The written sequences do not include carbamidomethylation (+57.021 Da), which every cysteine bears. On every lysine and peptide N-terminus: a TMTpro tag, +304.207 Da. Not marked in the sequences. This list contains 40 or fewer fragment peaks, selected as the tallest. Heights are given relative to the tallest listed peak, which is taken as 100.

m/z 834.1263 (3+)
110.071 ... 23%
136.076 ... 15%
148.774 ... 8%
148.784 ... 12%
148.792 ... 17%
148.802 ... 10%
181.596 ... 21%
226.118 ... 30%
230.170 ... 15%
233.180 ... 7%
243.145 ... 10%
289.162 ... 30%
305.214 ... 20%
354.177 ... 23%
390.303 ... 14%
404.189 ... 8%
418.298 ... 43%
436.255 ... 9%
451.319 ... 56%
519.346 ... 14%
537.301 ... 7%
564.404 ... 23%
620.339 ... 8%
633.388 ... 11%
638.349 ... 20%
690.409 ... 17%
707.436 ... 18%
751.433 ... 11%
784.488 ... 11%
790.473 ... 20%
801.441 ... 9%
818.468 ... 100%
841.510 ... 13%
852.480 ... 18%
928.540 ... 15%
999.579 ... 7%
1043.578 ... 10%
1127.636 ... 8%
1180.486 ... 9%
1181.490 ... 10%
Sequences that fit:
- ITNGQPQQTTGAASGGYIK - confident
Modifications: only the fixed ones | Molecular formula: C96[13C]14H180N26[15N]4O35 | Explained intensity: 63% | Bond coverage: 13 of 18 | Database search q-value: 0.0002 | Protein match: Synaptosomal-associated protein 23 (Snap23, O09044) | Residues: 122-140 | Neutral mass: 2499.357 Da | Order taken from the database: P6-Q7, Q8-T10, G11-A12, G16-Y17
Peak labels: y1 = 451.319, y2 = 564.404, y4 = 784.488, y5 = 841.510, y6 = 928.540, y7 = 999.579, y9 = 1127.636, b1 = 418.298, b2 = 519.346, b3 = 633.388, b4 = 690.409, b5 = 818.468, b7 = 1043.578, b5-NH3 = 801.441, a1 = 390.303, a5 = 790.473, QP internal = 226.118, QPQ internal = 354.177, imm. Y = 136.076, whole tag = 305.214
Further peaks fit a co-eluting peptide: MTTLTPAYHAENYSPDDNR, 3+, precursor 834.06. Ions: y2 = 289.162, y3 = 404.189, b2 = 537.301, b3 = 638.349, b4 = 751.433, b5 = 852.480, y10 = 1180.486

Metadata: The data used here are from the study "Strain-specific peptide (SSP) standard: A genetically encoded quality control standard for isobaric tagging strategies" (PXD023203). The sample is from Mus musculus. Recorded for this sample: material: liver; mixed channels: liver from 8 mouse strains (129S1/SvImJ, A/J, C57BL/6J, CAST/EiJ, NOD/ShiLtJ, NZO/HlLtJ, PWK/PhJ, WSB/EiJ). Proteolytic enzyme: trypsin. Acquisition: HCD on Orbitrap Eclipse.